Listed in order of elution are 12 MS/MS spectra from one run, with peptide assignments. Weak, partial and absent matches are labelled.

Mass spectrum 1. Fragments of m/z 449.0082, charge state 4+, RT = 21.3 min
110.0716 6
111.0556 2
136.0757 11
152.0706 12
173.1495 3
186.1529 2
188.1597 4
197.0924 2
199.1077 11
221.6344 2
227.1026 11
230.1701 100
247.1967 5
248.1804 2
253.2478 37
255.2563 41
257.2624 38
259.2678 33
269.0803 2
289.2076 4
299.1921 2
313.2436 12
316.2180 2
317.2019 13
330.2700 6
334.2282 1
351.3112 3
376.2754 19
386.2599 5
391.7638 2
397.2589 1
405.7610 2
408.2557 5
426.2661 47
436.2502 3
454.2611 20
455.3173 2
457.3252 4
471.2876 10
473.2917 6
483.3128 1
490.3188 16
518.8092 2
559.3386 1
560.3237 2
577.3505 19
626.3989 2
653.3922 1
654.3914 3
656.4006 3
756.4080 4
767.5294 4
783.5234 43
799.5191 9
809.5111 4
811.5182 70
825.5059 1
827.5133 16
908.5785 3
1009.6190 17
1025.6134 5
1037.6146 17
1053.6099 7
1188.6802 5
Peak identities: none
Potential peptides: no confident match

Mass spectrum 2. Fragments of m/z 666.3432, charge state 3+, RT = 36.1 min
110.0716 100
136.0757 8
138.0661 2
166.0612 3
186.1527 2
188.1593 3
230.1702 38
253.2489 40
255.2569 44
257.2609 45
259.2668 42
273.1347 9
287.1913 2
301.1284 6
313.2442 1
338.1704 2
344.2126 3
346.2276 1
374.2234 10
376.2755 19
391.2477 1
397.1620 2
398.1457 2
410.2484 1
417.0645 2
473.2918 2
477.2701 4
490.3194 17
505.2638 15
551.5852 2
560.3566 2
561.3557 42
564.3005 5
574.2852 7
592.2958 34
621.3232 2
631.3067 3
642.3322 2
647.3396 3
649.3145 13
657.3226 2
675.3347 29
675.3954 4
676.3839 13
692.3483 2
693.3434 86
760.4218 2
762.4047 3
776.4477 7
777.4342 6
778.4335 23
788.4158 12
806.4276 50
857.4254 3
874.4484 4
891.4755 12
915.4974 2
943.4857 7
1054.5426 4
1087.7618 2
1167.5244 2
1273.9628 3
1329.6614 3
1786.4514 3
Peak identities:
376.2755,y1
490.3194,y2
561.3557,y3
676.3839,y4
777.4342,y5
891.4755,y6
1054.5426,y7
287.1913,b1
374.2234,b2
505.2638,b3
592.2958,b4
693.3434,b5
806.4276,b6
943.4857,b7
473.2918,y2-NH3
874.4484,y6-NH3
574.2852,b4-H2O
675.3347,b5-H2O
788.4158,b6-H2O
346.2276,a2
477.2701,a3
564.3005,a4
778.4335,a6
915.4974,a7
273.1347,internal HY-CO
301.1284,internal HY
110.0716,immonium H
136.0757,immonium Y
230.1702,tag ion
Potential peptides:
- [TMT6plex]-GSMSTIHYNTN[Deamidated]ANK[TMT6plex] - 90%
- [TMT6plex]-GSMSTIHYN[Deamidated]TNANK[TMT6plex] - 10%
Same sequence; the site is what is uncertain.
Error: -0.6 ppm | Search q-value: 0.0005

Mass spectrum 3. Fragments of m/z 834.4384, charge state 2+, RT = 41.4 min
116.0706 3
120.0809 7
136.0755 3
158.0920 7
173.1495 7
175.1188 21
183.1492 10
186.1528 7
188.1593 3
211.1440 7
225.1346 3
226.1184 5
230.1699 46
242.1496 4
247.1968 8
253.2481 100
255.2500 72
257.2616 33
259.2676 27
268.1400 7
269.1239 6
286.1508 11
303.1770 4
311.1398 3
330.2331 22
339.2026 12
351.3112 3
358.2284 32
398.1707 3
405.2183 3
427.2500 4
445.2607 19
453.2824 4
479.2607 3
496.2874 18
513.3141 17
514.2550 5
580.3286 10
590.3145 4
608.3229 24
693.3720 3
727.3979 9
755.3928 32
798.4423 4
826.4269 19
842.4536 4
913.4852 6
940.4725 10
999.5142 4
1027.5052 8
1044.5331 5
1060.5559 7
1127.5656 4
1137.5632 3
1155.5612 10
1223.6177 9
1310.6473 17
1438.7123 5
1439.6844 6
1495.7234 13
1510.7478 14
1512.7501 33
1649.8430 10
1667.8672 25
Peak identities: none
Potential peptides: no reliable match

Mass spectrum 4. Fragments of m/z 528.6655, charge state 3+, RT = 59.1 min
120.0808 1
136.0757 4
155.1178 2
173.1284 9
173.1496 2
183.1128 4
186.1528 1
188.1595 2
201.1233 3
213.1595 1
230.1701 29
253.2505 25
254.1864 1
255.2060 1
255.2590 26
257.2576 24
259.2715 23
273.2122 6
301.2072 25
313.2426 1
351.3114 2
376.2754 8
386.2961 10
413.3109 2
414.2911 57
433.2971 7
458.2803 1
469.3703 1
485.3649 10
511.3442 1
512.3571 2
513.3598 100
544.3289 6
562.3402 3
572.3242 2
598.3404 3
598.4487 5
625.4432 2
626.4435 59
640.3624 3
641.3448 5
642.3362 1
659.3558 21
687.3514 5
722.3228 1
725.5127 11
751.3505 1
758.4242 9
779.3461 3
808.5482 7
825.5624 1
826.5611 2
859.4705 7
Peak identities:
376.2754,y1
433.2971,y2
562.3402,y3
659.3558,y4
758.4242,y5
859.4705,y6
301.2072,b1
414.2911,b2
513.3598,b3
626.4435,b4
725.5127,b5
826.5611,b6
544.3289,y3-H2O
641.3448,y4-H2O
808.5482,b6-H2O
273.2122,a1
386.2961,a2
485.3649,a3
598.4487,a4
173.1284,internal VT-CO
183.1128,internal VT-H2O
201.1233,internal VT
213.1595,internal IV
230.1701,tag ion
Potential peptides:
- [TMT6plex]-AIVIVTVN[Ammonia-loss]EGK[TMT6plex] - 75%

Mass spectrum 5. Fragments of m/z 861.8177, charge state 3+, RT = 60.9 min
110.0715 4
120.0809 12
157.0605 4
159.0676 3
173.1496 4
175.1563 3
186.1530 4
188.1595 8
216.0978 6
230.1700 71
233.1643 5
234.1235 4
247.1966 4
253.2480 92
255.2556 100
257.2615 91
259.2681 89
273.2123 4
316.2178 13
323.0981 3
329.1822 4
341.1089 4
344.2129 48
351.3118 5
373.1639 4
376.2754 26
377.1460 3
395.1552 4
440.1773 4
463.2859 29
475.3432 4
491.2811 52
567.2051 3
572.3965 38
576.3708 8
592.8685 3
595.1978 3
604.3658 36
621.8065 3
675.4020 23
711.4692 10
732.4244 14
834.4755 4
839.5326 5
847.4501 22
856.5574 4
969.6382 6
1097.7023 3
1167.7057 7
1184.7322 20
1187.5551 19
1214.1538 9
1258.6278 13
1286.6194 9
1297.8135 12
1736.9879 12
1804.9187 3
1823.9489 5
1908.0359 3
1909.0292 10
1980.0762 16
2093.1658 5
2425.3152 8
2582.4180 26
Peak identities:
376.2754,y1
475.3432,y2
572.3965,y3
856.5574,y5
969.6382,y6
1097.7023,y7
1184.7322,y8
592.8685,y8++
1297.8135,y9
1736.9879,y13
1909.0292,y15
1980.0762,y16
2093.1658,y17
344.2129,b1
491.2811,b2
604.3658,b3
675.4020,b4
732.4244,b5
847.4501,b6
1187.5551,b9
1286.6194,b10
711.4692,y4-NH3
839.5326,y5-NH3
1167.7057,y8-NH3
316.2178,a1
463.2859,a2
576.3708,a3
1258.6278,a10
216.0978,internal SQ
323.0981,internal ED[Dehydrated]N-H2O
329.1822,internal ISQ
341.1089,internal ED[Dehydrated]N
440.1773,internal ED[Dehydrated]NV
120.0809,immonium F
230.1700,tag ion
Potential peptides:
- [TMT6plex]-NFLAGDED[Dehydrated]NVISQIQRPVK[TMT6plex] - 55%
- [TMT6plex]-NFLAGDE[Dehydrated]DNVISQIQRPVK[TMT6plex] - 35%
Same sequence; the site is what is uncertain.

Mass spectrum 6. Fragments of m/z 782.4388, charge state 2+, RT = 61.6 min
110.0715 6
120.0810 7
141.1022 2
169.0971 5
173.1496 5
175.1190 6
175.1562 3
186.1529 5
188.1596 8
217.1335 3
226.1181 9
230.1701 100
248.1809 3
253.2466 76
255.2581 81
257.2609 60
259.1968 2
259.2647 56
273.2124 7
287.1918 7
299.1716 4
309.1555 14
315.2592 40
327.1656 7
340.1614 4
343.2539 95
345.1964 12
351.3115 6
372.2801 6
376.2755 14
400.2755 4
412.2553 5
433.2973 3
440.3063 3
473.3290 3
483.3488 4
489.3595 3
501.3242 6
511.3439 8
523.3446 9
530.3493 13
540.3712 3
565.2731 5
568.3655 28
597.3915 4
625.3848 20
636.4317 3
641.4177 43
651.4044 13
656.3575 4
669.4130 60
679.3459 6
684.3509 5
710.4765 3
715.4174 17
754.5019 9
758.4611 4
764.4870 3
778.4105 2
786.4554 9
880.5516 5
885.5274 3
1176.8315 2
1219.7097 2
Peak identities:
376.2755,y1
433.2973,y2
530.3493,y3
679.3459,y4
778.4105,y5
287.1918,b1
400.2755,b2
501.3242,b3
715.4174,b5
786.4554,b6
885.5274,b7
259.1968,a1
372.2801,a2
473.3290,a3
758.4611,a6
230.1701,tag ion
Potential peptides:
- [+229.1629]-GITVDAVC[+45.9877]PGK[+229.1629] - 90%

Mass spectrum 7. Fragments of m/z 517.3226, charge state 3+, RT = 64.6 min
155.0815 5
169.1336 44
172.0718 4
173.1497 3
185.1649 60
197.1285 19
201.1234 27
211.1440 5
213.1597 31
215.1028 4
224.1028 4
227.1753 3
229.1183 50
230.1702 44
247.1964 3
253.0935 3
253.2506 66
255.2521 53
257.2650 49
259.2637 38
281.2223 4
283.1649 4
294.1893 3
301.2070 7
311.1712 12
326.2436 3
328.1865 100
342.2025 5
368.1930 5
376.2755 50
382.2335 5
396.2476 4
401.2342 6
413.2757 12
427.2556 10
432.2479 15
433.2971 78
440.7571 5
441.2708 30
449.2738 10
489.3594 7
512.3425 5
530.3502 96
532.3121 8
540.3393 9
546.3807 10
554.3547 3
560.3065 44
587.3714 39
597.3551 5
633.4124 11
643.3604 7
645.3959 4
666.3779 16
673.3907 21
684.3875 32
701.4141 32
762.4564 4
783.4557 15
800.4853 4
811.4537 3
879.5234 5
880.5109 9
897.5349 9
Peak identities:
376.2755,y1
433.2971,y2
530.3502,y3
587.3714,y4
294.1893,y4++
701.4141,y5
800.4853,y6
897.5349,y7
449.2738,y7++
213.1597,b2
328.1865,b3
441.2708,b4
540.3393,b5
512.3425,y3-H2O
684.3875,y5-NH3
783.4557,y6-NH3
880.5109,y7-NH3
440.7571,y7-NH3++
185.1649,a2
413.2757,a4
155.0815,internal GP
169.1336,internal PV-CO
172.0718,internal NG
197.1285,internal PV
201.1234,internal DL-CO
211.1440,internal IP
215.1028,internal VD
229.1183,internal DL
311.1712,internal PVN
326.2436,internal LVI
368.1930,internal PVNG
427.2556,internal VDLV
230.1702,tag ion
Potential peptides:
- LVDLVIPVNGPGK[TMT6plex] - 99%
Error: +1.1 ppm | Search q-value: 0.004

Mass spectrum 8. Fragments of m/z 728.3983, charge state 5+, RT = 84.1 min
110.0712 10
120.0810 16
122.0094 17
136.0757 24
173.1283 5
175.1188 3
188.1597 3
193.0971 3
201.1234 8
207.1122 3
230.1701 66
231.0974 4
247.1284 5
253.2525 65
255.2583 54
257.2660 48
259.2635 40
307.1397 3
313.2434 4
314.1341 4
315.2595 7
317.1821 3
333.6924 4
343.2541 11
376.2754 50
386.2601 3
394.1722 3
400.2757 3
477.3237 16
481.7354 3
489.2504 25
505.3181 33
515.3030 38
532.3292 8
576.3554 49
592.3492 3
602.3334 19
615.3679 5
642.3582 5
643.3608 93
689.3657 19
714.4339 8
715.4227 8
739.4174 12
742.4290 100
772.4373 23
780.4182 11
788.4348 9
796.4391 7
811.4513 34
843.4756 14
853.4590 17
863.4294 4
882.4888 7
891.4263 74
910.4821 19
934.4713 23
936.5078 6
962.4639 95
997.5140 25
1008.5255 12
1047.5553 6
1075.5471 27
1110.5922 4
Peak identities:
376.2754,y1
477.3237,y2
592.3492,y3
489.2504,b3
602.3334,b4
715.4227,b5
772.4373,b6
843.4756,b7
230.1701,tag ion
Potential peptides:
- [TMT6plex]-GSDILGAVTETVSDIGSSM[Oxidation]IK[TMT6plex]PIDNAN[Deamidated]TK[TMT6plex] - 40%
- [TMT6plex]-GSDILGAVTETVSDIGSSM[Oxidation]IK[TMT6plex]PIDNANTK[TMT6plex] as its M+1 isotope - 35%
- [TMT6plex]-GSDILGAVTETVSDIGSSMIK[TMT6plex]P[Oxidation]IDNAN[Deamidated]TK[TMT6plex] - 5%

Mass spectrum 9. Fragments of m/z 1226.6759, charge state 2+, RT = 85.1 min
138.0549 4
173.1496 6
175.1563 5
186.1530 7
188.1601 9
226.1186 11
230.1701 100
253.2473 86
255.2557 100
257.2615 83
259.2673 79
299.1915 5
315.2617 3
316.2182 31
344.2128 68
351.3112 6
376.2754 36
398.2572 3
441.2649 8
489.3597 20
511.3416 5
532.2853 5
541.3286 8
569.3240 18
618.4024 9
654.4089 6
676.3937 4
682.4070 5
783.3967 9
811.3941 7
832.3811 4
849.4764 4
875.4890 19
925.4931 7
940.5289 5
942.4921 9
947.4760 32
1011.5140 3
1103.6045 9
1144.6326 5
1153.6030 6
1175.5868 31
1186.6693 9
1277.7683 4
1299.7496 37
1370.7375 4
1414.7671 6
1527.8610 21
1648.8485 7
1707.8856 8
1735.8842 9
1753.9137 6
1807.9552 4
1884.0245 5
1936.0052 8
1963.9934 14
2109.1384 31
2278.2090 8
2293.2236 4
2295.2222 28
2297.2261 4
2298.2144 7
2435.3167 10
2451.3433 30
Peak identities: none
Potential peptides: unassigned

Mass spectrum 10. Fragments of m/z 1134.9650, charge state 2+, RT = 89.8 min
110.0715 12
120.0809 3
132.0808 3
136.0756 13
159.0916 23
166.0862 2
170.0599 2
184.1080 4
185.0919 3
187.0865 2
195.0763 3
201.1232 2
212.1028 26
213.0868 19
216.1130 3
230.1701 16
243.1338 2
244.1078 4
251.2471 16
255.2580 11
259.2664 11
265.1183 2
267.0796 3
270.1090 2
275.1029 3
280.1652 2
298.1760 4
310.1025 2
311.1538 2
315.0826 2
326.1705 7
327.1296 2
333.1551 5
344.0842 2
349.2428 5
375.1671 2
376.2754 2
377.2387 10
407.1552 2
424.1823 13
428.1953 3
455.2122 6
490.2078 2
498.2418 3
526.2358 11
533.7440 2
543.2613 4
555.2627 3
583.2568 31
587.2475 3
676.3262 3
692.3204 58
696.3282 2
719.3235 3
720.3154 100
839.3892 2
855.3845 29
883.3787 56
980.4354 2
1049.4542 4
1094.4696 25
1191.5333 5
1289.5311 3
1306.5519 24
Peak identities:
166.0862,y1
315.0826,y2
377.2387,b1
526.2358,b2
583.2568,b3
720.3154,b4
883.3787,b5
980.4354,b6
1094.4696,b7
1191.5333,b8
1306.5519,b9
1289.5311,b9-NH3
349.2428,a1
498.2418,a2
555.2627,a3
692.3204,a4
855.3845,a5
184.1080,internal PN-CO
185.0919,internal PD-CO
212.1028,internal PN
213.0868,internal PD
216.1130,internal GW-CO
243.1338,internal IE
244.1078,internal GW
326.1705,internal PDI
327.1296,internal NPD
344.0842,internal C[+45.9877]GH
375.1671,internal YPN
424.1823,internal PNPD
455.2122,internal PDIE
110.0715,immonium H
120.0809,immonium F
136.0756,immonium Y
159.0916,immonium W
230.1701,tag ion
Potential peptides:
- [+229.1629]-FC[+45.9877]GHYPNPDIEYGWC[+45.9877]F - 90%

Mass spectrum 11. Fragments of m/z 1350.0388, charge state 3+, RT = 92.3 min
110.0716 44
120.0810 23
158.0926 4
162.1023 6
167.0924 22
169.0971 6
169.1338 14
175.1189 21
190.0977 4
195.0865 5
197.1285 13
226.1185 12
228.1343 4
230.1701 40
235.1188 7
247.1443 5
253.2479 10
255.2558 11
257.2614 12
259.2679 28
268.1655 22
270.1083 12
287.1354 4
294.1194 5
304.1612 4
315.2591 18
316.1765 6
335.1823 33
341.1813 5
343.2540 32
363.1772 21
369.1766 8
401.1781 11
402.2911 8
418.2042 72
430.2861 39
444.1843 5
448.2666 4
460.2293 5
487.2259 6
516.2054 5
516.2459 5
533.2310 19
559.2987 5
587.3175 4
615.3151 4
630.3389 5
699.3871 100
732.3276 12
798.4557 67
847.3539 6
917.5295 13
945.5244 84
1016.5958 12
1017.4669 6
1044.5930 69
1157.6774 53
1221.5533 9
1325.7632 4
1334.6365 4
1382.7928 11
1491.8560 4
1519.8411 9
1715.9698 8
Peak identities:
175.1189,y1
304.1612,y2
418.2042,y3
533.2310,y4
847.3539,y7
1017.4669,y9
1221.5533,y11
1334.6365,y12
343.2540,b1
430.2861,b2
699.3871,b5
798.4557,b6
945.5244,b7
1044.5930,b8
1157.6774,b9
1325.7632,b11
1382.7928,b12
1519.8411,b13
1715.9698,b15
158.0926,y1-NH3
287.1354,y2-NH3
401.1781,y3-NH3
516.2054,y4-NH3
315.2591,a1
402.2911,a2
917.5295,a7
1016.5958,a8
1491.8560,a13
167.0924,internal GH-CO
169.0971,internal PA
169.1338,internal PV-CO
195.0865,internal GH
197.1285,internal PV
226.1185,internal PAG
228.1343,internal IN
235.1188,internal HP
247.1443,internal VF
268.1655,internal PVA
270.1083,internal PGD
363.1772,internal PAGH
369.1766,internal PGDV
460.2293,internal PAGHP
516.2459,internal PGDVF
559.2987,internal PAGHPV
615.3151,internal PGDVFV
110.0716,immonium H
120.0810,immonium F
230.1701,tag ion
Potential peptides:
- [TMT6plex]-LSPGDVFVIPAGHPVAINASSDLNLIGFGINAEN[Deamidated]NER - 98%
Error: +1.0 ppm | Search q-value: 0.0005

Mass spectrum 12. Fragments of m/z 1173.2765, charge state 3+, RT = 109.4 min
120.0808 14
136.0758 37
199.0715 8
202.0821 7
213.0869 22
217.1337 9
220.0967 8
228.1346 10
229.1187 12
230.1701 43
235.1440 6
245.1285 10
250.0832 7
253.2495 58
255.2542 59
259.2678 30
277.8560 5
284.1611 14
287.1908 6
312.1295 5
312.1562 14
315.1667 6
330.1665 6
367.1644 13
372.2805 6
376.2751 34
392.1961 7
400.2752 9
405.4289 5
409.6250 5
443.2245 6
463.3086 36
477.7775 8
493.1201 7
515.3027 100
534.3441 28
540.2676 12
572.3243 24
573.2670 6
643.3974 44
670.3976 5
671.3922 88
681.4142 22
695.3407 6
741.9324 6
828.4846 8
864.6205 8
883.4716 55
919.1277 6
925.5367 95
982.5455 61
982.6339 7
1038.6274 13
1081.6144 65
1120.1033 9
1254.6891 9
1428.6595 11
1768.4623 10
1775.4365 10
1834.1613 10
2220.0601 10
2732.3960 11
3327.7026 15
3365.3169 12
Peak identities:
376.2751,y1
463.3086,y2
534.3441,y3
681.4142,y4
828.4846,y5
925.5367,y6
1038.6274,y7
1254.6891,y9
287.1908,b1
400.2752,b2
515.3027,b3
572.3243,b4
671.3922,b5
883.4716,b7
982.5455,b8
1081.6144,b9
1428.6595,b12-H2O
372.2805,a2
643.3974,a5
202.0821,internal SN
213.0869,internal PD
217.1337,internal PF-CO
228.1346,internal VQ
229.1187,internal LN[+0.9840]
245.1285,internal PF
312.1562,internal VPD
315.1667,internal VQS
330.1665,internal ISE
392.1961,internal PFF
443.2245,internal QSNI
540.2676,internal PDVVE
120.0808,immonium F
136.0758,immonium Y
230.1701,tag ion
Potential peptides:
- [+229.1629]-GLN[+0.9840]GVPDVVEC[+45.9877]SYVQSNIISELPFFASK[+229.1629] - 90%

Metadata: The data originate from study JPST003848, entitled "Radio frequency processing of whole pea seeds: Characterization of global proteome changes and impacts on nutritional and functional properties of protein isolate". The analysed material came from Lathyrus oleraceus subsp. oleraceus. Yellow pea seeds were treated with radio frequency processing and the protein isolate was analysed by TMT-labelled global proteomics. Runs are fractions of two TMT plexes; the mixed conditions are labelled within each run. Experimental condition: material: seed protein isolate. Protein digestion was performed with trypsin. Tandem mass spectra were obtained on Q Exactive.